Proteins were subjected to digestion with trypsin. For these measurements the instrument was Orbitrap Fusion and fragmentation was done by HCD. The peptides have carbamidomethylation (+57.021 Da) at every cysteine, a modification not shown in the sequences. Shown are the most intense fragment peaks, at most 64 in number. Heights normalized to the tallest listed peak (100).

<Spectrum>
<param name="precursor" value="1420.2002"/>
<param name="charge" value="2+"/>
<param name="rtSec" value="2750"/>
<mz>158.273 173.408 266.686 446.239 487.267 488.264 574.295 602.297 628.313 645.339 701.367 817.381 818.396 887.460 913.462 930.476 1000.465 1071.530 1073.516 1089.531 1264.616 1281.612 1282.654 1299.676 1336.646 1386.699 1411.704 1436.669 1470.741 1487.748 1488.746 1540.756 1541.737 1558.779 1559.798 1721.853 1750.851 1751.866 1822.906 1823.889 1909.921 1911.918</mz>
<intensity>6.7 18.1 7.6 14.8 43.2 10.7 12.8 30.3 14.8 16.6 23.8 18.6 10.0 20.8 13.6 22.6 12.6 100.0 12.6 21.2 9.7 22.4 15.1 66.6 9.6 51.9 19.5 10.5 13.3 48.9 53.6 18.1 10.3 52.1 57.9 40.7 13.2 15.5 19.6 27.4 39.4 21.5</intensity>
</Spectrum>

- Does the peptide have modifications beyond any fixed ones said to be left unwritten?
  Yes, the peptide has oxidation on W18.

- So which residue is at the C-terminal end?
  It is lysine (K).

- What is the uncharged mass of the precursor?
  With 1.00728 as the proton mass, (m/z − 1.00728) × 2 = 2838.386 Da.

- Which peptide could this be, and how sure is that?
  FLNAQAGDLSTYATSPIW[Oxidation]SVVDGPWK
Match probability: 0.90
Also possible: none in contention

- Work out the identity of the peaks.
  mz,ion
1071.53,y9-H2O
1299.68,y11
1488.75,y13 isotope
1558.78,y14
1386.70,y12
1487.75,y13
487.27,y4
1721.85,y15
1909.92,y17
602.30,y5
701.37,y6
930.48,b9
1281.61,b12
1089.53,y9
887.46,y8
1822.91,y16
1411.70,precursor-NH3^2+
817.38,b8
1540.76,b15
645.34,b6
1751.87,b17 isotope
1282.65,y11-NH3
628.31,b6-NH3
446.24,b4
1470.74,y13-NH3
1750.85,b17
574.30,b5
1000.47,b10-NH3
1436.67,b14-NH3
1541.74,y14-NH3